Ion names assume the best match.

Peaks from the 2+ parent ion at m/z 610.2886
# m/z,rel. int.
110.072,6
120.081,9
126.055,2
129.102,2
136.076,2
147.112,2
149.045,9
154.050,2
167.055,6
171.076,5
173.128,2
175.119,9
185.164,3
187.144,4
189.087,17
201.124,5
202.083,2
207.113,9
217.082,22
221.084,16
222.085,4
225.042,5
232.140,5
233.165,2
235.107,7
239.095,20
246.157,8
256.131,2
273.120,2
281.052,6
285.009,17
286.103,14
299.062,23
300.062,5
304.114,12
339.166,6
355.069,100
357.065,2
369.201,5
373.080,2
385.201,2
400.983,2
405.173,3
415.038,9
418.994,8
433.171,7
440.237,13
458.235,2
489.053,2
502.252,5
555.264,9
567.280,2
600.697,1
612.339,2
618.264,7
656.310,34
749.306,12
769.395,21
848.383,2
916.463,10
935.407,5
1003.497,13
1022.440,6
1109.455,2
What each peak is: 175.119 is y1, 232.140 is y2, 369.201 is y3, 440.237 is y4, 555.264 is y5, 656.310 is y6, 769.395 is y7, 385.201 is y7++, 916.463 is y8, 1003.497 is y9, 502.252 is y9++, 217.082 is b2, 304.114 is b3, 286.103 is b3-H2O, 433.171 is b4-H2O, 189.087 is a2, 110.072 is imm(H), 120.081 is imm(F)
Proposed sequence: SESFLTDAHGR
Conf.: very strong
PTMs: none
Elemental formula: C51H78N16O19
Error: -0.2 ppm
Intensity explained: 38%
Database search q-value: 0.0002
Precursor neutral mass: 1218.563 Da

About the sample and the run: The peptides result from digestion with trypsin. The instrument in this experiment was Q Exactive HF; ions were fragmented by HCD.